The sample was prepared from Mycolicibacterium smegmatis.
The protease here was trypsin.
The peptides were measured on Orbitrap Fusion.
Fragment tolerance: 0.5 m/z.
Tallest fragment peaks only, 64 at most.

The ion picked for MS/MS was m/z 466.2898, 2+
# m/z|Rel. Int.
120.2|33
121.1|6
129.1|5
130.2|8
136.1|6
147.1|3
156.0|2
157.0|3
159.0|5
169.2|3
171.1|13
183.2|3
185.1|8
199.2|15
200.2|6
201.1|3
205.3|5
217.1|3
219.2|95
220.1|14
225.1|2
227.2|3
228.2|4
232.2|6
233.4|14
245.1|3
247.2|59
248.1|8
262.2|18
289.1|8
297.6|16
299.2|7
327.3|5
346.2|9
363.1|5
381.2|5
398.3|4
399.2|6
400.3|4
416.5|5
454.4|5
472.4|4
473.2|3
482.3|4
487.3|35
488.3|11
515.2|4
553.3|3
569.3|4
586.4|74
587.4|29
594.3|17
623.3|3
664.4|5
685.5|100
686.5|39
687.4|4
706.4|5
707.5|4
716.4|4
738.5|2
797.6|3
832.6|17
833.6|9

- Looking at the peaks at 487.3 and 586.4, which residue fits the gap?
  Between the peaks lies a gap of 99.1, matching valine (V), for which the residue mass is 99.1.

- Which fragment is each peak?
  487.3  y4
586.4  y5 +V
685.5  y6 +V
832.6  y7 +F
247.2  b2 +VF
346.2  b3 +V
398.3  y3-H2O
399.2  y3-NH3
219.2  a2
120.2  immonium F
488.3  y4 M+1
587.4  y5 M+1
686.5  y6 M+1
833.6  y7 M+1

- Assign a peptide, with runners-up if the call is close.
  VFVVAQIR
Probability correct: 0.99

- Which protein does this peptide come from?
  Trans-aconitate 2-methyltransferase (tam, I7G3M9), residues 247 to 254.

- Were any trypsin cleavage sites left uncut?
  No site was missed.

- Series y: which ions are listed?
  y4, y5, y6 and y7.